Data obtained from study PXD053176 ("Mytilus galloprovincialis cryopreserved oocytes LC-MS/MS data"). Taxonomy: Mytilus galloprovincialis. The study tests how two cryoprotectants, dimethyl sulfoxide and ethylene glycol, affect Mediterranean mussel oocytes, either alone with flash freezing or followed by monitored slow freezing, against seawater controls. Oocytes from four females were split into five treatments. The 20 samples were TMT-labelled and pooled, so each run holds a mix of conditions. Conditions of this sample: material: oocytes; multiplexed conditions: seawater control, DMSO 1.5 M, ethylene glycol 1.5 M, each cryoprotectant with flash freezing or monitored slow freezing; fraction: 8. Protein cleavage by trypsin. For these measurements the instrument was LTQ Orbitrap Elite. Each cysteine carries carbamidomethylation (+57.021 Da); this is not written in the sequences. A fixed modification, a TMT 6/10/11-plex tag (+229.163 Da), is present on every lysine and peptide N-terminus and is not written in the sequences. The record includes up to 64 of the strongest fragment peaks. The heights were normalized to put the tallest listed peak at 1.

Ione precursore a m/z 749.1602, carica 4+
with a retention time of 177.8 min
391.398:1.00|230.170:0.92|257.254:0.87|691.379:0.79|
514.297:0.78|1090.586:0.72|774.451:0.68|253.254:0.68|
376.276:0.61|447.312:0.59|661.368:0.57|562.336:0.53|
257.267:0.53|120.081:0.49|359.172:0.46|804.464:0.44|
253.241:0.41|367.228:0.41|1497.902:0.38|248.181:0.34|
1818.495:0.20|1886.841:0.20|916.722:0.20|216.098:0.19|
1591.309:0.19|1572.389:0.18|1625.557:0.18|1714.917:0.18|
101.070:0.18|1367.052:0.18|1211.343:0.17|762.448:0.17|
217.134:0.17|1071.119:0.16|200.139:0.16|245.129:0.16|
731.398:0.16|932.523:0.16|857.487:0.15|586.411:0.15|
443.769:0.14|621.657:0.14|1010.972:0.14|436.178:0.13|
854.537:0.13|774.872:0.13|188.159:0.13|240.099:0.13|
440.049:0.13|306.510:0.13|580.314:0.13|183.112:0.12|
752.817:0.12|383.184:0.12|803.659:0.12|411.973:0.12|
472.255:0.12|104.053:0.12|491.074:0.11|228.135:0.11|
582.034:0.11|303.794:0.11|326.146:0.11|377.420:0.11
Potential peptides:
  HFFITTNPFNILATSQQLEDAK | 99%
Mods: only the fixed ones
Molecular formula: C132[13C]8H215N31[15N]2O39
Calculated mass: 2992.6064 Da
Error: +1.8 ppm
Bond coverage: 11 of 21
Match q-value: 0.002
Protein's organism: Mytilus galloprovincialis
Neutral mass: 2992.612 Da
Annotation: immonium Q (101.070); immonium F (120.081); tag ion (230.170); int. NPF (359.172); b1 (367.228); y1 (376.276); y2 (447.312); int. PFNI (472.255); b2 (514.297); y3 (562.336); b3 (661.368); y4 (691.379); b4 (774.451); y5 (804.464); b5-H2O (857.487); y6 (932.523); b7 (1090.586)